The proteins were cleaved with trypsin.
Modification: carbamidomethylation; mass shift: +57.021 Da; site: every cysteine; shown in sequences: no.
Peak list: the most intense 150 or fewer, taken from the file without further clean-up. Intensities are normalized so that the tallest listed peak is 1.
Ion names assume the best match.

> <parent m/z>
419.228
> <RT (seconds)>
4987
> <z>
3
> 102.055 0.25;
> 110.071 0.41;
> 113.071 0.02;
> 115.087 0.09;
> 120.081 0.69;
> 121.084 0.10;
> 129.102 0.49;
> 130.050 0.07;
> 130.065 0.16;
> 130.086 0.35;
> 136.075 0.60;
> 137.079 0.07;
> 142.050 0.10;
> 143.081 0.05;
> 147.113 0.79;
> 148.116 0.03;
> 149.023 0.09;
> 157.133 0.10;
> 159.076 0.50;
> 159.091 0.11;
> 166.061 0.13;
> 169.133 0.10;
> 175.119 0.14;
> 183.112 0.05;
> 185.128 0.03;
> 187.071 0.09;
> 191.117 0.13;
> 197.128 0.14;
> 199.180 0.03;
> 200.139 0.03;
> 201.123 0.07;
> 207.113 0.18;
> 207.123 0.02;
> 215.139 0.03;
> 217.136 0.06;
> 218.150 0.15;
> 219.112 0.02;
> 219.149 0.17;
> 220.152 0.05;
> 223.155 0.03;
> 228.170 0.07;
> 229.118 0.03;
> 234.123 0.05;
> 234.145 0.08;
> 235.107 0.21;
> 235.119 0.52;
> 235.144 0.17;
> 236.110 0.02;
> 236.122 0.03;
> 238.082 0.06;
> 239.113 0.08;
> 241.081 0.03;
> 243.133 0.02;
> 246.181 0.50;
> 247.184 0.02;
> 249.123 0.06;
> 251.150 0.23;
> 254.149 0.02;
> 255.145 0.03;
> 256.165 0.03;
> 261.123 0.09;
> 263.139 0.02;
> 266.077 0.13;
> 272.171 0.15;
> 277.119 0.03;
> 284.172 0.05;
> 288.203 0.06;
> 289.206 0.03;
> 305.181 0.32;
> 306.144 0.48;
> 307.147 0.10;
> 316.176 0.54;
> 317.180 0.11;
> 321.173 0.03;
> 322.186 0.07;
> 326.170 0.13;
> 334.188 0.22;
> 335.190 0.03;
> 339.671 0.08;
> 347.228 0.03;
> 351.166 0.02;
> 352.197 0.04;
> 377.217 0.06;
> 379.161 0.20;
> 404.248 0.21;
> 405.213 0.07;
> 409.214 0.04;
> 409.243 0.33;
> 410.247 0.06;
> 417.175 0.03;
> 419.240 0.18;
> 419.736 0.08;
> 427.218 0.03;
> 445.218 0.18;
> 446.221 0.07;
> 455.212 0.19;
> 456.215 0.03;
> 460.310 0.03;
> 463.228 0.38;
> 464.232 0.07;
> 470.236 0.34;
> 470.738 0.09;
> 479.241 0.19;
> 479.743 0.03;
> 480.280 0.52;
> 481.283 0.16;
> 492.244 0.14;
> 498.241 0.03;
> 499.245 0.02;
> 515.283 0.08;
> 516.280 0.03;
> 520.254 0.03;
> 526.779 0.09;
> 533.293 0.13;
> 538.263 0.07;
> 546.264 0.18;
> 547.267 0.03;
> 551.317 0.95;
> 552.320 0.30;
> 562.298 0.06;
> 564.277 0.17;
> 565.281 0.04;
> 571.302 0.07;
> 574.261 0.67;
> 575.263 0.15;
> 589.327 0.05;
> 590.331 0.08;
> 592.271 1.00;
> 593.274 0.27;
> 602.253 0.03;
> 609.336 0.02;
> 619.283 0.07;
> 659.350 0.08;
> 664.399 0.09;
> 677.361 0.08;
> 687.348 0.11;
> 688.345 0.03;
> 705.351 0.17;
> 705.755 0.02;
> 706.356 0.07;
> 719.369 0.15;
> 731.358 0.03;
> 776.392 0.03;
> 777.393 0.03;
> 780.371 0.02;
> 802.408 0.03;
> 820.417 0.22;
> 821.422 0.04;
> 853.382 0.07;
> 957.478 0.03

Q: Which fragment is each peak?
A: 147.113: y1; 246.181: y2; 409.243: y3; 480.280: y4; 551.317: y5; 664.399: y6; 235.119: b2; 334.188: b3; 463.228: b4; 592.271: b5; 705.351: b6; 776.392: b7; 129.102: y1-H2O; 130.086: y1-NH3; 228.170: y2-H2O; 316.176: b3-H2O; 445.218: b4-H2O; 574.261: b5-H2O; 687.348: b6-H2O; 207.123: a2; 564.277: a5; 677.361: a6; 115.087: int AA-CO; 143.081: int AA; 157.133: int IA-CO; 169.133: int PV-CO; 185.128: int IA; 197.128: int PV; 201.123: int VE-CO; 207.113: int AY-CO; 215.139: int EI-CO; 229.118: int VE; 235.107: int AY; 235.144: int YV-CO; 243.133: int EI; 256.165: int IAA; 263.139: int YV; 306.144: int AAY; 326.170: int PVE; 405.213: int AAYV; 455.212: int PVEE; 102.055: imm E; 110.071: imm H; 136.075: imm Y; 137.079: imm Y 13C; 148.116: y1 13C; 236.110: int AY 13C; 236.122: b2 13C; 247.184: y2 13C; 307.147: int AAY 13C; 317.180: b3-H2O 13C; 335.190: b3 13C; 410.247: y3 13C; 446.221: b4-H2O 13C; 456.215: int PVEE 13C; 464.232: b4 13C; 481.283: y4 13C; 552.320: y5 13C; 565.281: a5 13C; 575.263: b5-H2O 13C; 593.274: b5 13C; 688.345: b6-H2O 13C; 706.356: b6 13C

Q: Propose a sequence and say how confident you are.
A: HPVEEIAAYVK (very strong)

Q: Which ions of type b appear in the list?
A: b2, b3, b4, b5, b6 and b7.

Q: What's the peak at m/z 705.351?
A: The signal at m/z 705.351 corresponds to b6, namely the first 6 residues (HPVEEI), charge 1+.

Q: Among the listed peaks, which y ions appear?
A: y1, y2, y3, y4, y5 and y6.

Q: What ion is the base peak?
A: What appears at m/z 592.271 is b5, namely the first 5 residues (HPVEE), charge 1+.